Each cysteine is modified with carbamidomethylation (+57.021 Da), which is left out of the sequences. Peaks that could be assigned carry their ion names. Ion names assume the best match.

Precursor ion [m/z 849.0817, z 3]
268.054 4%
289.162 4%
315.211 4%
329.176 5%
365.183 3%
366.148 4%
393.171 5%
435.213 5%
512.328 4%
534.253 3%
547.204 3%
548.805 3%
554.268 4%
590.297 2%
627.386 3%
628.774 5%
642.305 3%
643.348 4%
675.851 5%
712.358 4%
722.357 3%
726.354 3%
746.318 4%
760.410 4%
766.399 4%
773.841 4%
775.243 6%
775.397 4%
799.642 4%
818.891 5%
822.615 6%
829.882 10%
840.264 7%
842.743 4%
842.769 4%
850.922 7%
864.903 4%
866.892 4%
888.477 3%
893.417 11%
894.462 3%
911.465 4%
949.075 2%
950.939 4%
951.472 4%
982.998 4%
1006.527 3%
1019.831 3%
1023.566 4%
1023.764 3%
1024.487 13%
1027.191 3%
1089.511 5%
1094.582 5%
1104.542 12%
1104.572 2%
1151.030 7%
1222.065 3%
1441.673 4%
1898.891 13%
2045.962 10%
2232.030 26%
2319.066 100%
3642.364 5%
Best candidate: no peptide assigned

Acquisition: Taxonomy: Mus musculus. Sample conditions: material: sperm from caudal epididymis; time: 8 weeks old; multiplexed genotypes: Tmem232 knockout and wild type. The proteins were cleaved with trypsin. Instrument of acquisition: timsTOF Pro. Peaks come from MaxQuant's processed lists, in which most multiply charged fragments are given as 1+.